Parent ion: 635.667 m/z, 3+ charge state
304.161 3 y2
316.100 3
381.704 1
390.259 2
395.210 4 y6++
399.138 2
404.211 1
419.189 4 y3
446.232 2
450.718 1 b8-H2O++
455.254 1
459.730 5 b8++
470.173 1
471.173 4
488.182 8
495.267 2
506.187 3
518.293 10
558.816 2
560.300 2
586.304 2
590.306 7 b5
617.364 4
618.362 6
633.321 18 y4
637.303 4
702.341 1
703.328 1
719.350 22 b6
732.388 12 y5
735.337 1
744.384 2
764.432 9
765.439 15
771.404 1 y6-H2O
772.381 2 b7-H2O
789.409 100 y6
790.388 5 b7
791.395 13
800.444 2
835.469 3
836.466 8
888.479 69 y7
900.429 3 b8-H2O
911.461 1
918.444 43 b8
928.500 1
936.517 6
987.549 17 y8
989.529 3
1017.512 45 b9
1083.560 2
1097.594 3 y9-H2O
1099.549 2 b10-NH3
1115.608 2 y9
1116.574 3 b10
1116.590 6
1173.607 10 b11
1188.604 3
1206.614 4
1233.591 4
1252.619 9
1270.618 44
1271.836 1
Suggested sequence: HPQVQEAQVVGVK[+86.0368]DER (prob. 90%)
Mods: hydroxyisobutyrylation on K13
Molecular formula: C81H133N25O28
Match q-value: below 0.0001
Species: Mus musculus
Neutral mass: 1903.979 Da
Order taken from the database: H1-Q5, E15-R16

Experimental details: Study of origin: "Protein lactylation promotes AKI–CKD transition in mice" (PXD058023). Sample origin: Mus musculus. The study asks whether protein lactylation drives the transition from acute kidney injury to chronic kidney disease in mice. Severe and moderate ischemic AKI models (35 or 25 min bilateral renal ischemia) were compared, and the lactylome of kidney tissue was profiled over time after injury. Conditions of this sample: material: kidney. Proteins were cut into peptides with trypsin. The spectra were recorded on timsTOF Pro. Fragments with a clear isotope pattern were recalculated as singly charged ions.